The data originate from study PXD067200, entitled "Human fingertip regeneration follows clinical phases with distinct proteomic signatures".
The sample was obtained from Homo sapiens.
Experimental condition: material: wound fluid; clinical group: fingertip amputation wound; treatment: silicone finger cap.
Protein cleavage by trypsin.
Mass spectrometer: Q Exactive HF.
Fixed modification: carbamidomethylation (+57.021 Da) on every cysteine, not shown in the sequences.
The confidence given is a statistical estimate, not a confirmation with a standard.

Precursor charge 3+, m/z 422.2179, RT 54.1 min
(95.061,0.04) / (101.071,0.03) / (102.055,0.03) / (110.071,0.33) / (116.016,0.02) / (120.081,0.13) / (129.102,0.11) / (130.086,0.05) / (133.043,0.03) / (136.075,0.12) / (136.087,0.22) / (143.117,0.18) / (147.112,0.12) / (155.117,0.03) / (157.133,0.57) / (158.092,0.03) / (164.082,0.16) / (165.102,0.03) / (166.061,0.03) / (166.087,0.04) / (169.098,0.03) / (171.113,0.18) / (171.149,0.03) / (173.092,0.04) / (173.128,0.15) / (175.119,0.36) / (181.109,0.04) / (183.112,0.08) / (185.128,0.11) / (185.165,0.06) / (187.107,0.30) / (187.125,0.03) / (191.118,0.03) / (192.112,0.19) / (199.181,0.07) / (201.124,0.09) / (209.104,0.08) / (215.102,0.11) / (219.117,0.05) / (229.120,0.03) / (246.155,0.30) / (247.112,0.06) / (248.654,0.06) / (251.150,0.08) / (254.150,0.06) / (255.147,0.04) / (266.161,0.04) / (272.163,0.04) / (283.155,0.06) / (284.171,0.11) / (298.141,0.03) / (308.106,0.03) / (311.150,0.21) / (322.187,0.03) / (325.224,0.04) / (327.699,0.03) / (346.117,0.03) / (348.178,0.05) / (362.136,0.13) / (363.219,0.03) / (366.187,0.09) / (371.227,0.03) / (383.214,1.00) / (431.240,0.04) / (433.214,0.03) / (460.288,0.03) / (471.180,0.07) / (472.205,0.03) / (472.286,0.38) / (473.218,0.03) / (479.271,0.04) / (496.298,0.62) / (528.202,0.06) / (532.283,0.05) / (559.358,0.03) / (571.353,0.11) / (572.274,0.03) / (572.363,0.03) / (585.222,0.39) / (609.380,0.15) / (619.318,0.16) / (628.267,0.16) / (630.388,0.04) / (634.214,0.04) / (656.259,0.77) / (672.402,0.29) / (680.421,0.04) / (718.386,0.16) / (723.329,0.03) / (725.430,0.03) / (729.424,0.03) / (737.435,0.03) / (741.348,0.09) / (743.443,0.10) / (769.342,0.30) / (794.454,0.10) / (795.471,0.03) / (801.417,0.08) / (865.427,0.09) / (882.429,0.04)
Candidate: [Delta:H(2)C(2)]-HFCGGALIHAR, 85%
Theoretical neutral mass: 1263.6295 Da | Bonds covered: 10 of 10 | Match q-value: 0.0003 | From protein: Azurocidin (AZU1, P20160) | Protein's organism: Homo sapiens | Order not shown by the fragments: none
Peak identities: 383.214 [y3], 656.259 [b6], 496.298 [y4], 157.133 [int. AL-CO], 585.222 [b5], 175.119 [y1], 110.071 [imm H], 769.342 [b7], 246.155 [y2], 136.087 [a1], 311.150 [b2], 192.112 [y3^2], 164.082 [b1], 628.267 [a6], 609.380 [y5], 120.081 [imm F], 185.128 [int. AL], 794.454 [y8], 741.348 [a7], 366.187 [y3-NH3], 251.150 [int. IH], 209.104 [int. HA], 471.180 [b3], 528.202 [b4], 248.654 [y4^2], 283.155 [a2], 882.429 [b8], 680.421 [y6], 479.271 [y4-NH3], 181.109 [int. HA-CO], 133.043 [imm C(cam)], 737.435 [y7], 346.117 [int. CGGA], 322.187 [int. IHA], 308.106 [int. FC], 158.092 [y1-NH3]